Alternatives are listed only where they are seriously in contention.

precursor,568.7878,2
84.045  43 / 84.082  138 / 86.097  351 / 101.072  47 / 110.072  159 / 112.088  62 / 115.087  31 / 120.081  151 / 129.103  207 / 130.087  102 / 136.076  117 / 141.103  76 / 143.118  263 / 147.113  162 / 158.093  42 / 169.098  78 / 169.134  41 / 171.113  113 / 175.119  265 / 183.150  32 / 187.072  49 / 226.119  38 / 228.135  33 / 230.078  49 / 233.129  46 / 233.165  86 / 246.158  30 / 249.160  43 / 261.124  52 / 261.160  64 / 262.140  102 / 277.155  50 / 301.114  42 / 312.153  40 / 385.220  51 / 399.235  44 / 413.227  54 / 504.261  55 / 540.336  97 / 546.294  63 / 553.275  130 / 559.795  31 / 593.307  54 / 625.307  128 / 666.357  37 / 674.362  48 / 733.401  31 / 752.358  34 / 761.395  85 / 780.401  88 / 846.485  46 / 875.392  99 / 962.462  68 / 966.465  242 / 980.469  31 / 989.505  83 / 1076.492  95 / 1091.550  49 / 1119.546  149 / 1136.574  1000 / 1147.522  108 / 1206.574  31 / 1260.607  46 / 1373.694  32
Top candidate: AVGENITNYR, 0.99
PTMs: none
Calculated monoisotopic mass: 1135.5622 Da
Error: -1.0 ppm
Share of listed intensity explained: 46%
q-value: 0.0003
Organism: Streptomyces rimosus
Residues whose order the peaks leave open: A1-V2, T7-Y9
Fragment matches: imm E-H2O (84.045) | imm L/I (86.097) | imm R-NH3 (112.088) | imm Y (136.076) | a2 (143.118) | y1-NH3 (158.093) | b2 (171.113) | y1 (175.119) | b3 (228.135) | int. GEN (301.114) | y4 (553.275) | y5 (666.357) | y6 (780.401) | b9 (962.462) | y8 (966.465) | p (1136.574)

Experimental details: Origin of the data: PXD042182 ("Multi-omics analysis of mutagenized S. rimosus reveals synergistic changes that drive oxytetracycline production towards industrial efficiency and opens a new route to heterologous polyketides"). The sample material stems from Streptomyces rimosus subsp. rimosus. Experimental condition: material: cells. Protease for the digest: trypsin. Note that the instrument was Q Exactive HF. Charge deconvolution was applied to those fragments whose charge was readable.